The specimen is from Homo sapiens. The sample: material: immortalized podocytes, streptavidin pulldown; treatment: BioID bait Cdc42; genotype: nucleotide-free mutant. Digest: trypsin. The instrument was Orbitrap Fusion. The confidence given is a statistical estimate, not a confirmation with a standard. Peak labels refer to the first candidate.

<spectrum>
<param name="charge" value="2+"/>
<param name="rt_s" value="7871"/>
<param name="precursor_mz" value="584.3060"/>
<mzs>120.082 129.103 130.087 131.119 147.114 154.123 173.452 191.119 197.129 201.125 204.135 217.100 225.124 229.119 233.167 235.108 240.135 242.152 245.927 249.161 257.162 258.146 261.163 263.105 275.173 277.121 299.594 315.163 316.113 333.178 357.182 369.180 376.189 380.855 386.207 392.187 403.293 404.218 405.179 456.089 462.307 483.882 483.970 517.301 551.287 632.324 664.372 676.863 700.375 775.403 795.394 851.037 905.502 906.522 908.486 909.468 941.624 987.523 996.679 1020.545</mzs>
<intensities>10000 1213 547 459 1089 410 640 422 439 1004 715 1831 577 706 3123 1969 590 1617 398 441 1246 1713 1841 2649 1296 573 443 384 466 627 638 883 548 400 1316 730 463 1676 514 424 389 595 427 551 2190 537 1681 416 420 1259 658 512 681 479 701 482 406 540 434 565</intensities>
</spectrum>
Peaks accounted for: immonium F 120.082 | b2 263.105 | y4 551.287 | a2 235.108 | y2-NH3 258.146 | y5 664.372 | y3 404.218 | internal LQ 242.152 | y3-H2O 386.207 | y2 275.173 | y6-NH3 775.403 | y2-H2O 257.162 | y1-H2O 129.103 | y1 147.114 | internal DL-CO 201.125 | internal DL 229.119 | internal DLQ 357.182 | internal FE 277.121 | y8 1020.545 | b3 376.189 | y1-NH3 130.087 | internal FEQ 405.179
Peptide candidates:
  FDLQLFEQK - 99%
PTMs: none; Monoisotopic mass: 1166.5972 Da; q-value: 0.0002; From protein: Intersectin-2 (ITSN2, Q9NZM3); Protein positions: 1686-1694; Neutral mass: 1166.597 Da
Likely co-fragmented peptide: LFLYDIAEGK (2+, m/z 584.82): y2 204.135 | b2 261.163 | y3 333.178 | y5 517.301 | y7 795.394 | y8 908.486